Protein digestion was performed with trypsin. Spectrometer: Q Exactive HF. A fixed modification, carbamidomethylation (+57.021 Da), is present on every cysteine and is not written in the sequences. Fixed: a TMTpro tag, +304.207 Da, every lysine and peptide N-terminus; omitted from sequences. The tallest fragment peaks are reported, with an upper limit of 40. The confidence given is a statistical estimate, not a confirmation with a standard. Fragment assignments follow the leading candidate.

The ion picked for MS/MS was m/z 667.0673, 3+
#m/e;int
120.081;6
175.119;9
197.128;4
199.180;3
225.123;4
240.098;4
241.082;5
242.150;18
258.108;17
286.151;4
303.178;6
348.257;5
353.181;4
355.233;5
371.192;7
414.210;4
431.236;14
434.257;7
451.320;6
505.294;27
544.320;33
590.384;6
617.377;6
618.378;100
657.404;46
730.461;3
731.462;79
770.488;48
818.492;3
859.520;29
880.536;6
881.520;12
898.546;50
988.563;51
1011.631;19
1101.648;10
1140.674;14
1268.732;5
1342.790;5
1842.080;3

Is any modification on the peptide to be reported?
Nope.

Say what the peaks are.
ion	m/z
y1 +R	175.119
y2 +Q	303.178
y3 +Q	431.236
y4 +I	544.320
y5 +I	657.404
y6 +L	770.488
y7 +Q	898.546
y8 +L	1011.631
y9 +E	1140.674
y10 +Q	1268.732
b1 +E	434.257
b2 +A	505.294
b3 +L	618.378
b4 +L	731.462
b5 +Q	859.520
b6 +E	988.563
b7 +L	1101.648
b9 +QL	1342.790
y2-NH3	286.151
y3-NH3	414.210
y7-NH3	881.520
a3	590.384
internal-QE-H2O	240.098
internal-LQ	242.150
internal-QE	258.108
internal-LQE-H2O	353.181
internal-LLQ	355.233
internal-LQE	371.192

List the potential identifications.
1. EALLQELQLIIQQR [0.99]

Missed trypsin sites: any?
It has none.

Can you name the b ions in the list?
b1, b2, b3, b4, b5, b6, b7 and b9.